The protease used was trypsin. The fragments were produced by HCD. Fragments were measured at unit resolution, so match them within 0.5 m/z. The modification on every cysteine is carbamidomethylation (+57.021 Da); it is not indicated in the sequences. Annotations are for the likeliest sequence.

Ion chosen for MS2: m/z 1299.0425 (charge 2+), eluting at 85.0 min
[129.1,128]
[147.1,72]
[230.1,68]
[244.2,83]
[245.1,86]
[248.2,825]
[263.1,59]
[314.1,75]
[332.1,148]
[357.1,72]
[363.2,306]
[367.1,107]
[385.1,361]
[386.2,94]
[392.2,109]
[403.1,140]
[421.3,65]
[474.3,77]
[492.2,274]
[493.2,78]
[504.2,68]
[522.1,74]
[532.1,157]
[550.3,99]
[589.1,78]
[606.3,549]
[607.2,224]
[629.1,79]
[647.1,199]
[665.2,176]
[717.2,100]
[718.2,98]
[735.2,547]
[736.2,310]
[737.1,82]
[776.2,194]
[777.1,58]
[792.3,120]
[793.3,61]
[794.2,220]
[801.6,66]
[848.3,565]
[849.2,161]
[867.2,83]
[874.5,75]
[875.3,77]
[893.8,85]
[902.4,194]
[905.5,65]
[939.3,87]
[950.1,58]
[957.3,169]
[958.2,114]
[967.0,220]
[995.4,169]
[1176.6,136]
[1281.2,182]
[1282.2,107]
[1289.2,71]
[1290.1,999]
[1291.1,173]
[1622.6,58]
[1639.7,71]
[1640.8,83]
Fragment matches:
| m/z | ion |
|---|---|
| 147.1 | y1 |
| 248.2 | y2 |
| 363.2 | y3 |
| 492.2 | y4 |
| 606.3 | y5 |
| 735.2 | y6 |
| 848.3 | y7 |
| 995.4 | y8 |
| 1639.7 | y13 |
| 902.4 | y14 2+ |
| 1176.6 | y19 2+ |
| 245.1 | b2 |
| 332.1 | b3 |
| 403.1 | b4 |
| 550.3 | b5 |
| 665.2 | b6 |
| 794.2 | b7 |
| 957.3 | b8 |
| 129.1 | y1-H2O |
| 230.1 | y2-H2O |
| 474.3 | y4-H2O |
| 589.1 | y5-NH3 |
| 717.2 | y6-H2O |
| 1622.6 | y13-NH3 |
| 314.1 | b3-H2O |
| 385.1 | b4-H2O |
| 532.1 | b5-H2O |
| 647.1 | b6-H2O |
| 776.2 | b7-H2O |
| 939.3 | b8-H2O |
| 522.1 | a5 |
| 386.2 | b4-H2O isotope |
| 493.2 | y4 isotope |
| 607.2 | y5 isotope |
| 736.2 | y6 isotope |
| 777.1 | b7-H2O isotope |
| 849.2 | y7 isotope |
| 958.2 | b8 isotope |
| 1640.8 | y13 isotope |
Peptide matches:
* EDSAFDEYCNKNQFLENEDTK isolated at M+1 (probable, 85%)
* EDSAFDEYCN[+0.9840]KNQFLENEDTK (unlikely, 5%)
* EDSAFDEYCNKN[+0.9840]QFLENEDTK (unlikely, 5%)
Either deamidation, or the instrument picked a heavier isotope.
Chemical formula: C109H158N28O44S
Monoisotopic mass: 2595.0707 Da
Share of listed intensity explained: 70%
Cleavages seen: 15 of 20
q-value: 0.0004
Precursor neutral mass: 2596.070 Da (M+1 peak)
Order not fixed by the main ion series: E1-D2, C9-Q13